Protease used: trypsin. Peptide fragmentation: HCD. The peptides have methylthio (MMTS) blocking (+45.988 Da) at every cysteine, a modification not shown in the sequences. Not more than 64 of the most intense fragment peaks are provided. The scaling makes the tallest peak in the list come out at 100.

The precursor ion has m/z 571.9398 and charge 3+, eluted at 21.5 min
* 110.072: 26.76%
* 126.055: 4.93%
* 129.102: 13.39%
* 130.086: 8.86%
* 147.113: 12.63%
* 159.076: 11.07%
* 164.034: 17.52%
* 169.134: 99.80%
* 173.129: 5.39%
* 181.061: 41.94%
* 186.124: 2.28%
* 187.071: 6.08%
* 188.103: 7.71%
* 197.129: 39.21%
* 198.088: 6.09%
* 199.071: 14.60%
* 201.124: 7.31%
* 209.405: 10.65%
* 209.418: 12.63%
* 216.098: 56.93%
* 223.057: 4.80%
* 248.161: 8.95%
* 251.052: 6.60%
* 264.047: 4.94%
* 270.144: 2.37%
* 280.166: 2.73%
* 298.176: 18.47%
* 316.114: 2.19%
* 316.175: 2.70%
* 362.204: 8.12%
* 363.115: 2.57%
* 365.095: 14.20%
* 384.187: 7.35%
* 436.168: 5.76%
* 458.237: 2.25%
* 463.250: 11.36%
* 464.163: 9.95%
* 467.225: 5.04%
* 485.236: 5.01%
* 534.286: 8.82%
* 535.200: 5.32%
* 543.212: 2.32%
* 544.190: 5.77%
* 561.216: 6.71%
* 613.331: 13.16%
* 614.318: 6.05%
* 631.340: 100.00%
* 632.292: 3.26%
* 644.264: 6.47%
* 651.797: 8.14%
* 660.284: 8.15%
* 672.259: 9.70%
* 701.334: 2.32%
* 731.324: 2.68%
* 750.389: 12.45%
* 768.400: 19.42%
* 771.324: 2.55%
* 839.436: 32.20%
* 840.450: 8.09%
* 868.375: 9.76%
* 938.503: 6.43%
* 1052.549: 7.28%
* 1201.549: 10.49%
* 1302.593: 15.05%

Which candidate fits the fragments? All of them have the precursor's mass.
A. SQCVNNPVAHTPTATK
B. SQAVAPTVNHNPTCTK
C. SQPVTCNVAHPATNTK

C; SQPVTCNVAHPATNTK. Compare the matched b and y ions: 6 for A, 3 for B and 16 for C.

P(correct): 0.99
Identified fragments:
  110.07 immonium H
  129.10 y1-H2O+
  130.09 y1-NH3+
  147.11 y1+
  169.13 int. PV-CO
  173.13 int. VT-CO
  188.10 a2+
  197.13 int. PV
  198.09 b2-H2O+
  199.07 b2-NH3+
  201.12 int. VT
  216.10 b2+
  223.06 int. TC-CO
  248.16 y2+
  251.05 int. TC
  264.05 int. CN
  270.14 int. PAT
  280.17 int. PVT-H2O
  298.18 int. PVT
  316.18 y6++
  362.20 y3+
  363.12 int. CNV
  365.10 int. TCN
  384.19 int. PATN
  463.25 y4+
  464.16 int. VTCN
  485.24 int. PATNT
  534.29 y5+
  561.22 int. PVTCN
  613.33 y6-H2O+
  614.32 y6-NH3+
  631.34 y6+
  651.80 y12++
  660.28 int. PVTCNV
  701.33 y13++
  750.39 y7-H2O+
  768.40 y7+
  839.44 y8+
  938.50 y9+
  1052.55 y10+
  1201.55 y11+
  1302.59 y12+